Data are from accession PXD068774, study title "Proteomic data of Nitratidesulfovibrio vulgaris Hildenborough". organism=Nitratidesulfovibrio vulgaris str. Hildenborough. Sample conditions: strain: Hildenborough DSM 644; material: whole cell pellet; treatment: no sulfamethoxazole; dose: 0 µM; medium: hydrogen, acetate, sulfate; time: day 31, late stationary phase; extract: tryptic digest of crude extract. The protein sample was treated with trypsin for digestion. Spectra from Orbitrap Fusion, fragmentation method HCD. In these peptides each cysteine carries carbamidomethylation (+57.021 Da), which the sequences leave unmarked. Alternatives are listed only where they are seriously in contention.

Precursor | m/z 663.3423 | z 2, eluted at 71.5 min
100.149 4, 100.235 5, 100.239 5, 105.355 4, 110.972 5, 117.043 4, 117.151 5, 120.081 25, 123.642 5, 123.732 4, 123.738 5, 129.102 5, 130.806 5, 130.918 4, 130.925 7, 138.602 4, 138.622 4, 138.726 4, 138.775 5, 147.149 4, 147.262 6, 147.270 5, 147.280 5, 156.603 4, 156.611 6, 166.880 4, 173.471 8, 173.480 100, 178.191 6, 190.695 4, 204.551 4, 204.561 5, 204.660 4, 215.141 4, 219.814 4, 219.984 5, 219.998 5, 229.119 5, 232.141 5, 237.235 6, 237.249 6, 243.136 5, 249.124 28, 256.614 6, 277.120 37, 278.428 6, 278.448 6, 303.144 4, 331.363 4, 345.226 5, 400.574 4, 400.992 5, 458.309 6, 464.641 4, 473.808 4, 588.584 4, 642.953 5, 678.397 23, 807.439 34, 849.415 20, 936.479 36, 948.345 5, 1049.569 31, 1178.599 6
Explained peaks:
ion	m/z
y2	232.141
y3	345.226
y4	458.309
y6	678.397
y7	807.439
y8	936.479
y9	1049.569
y10	1178.599
b2	277.120
a2	249.124
Imm-F	120.081
Suggested sequence: FELEEGYIIGR
Assignment confidence: 99%
Formula: C61H92N14O19; Share of listed intensity explained: 39%; Bonds covered: 8 of 10; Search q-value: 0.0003; Protein's organism: Nitratidesulfovibrio vulgaris; Observed mass: 1324.670 Da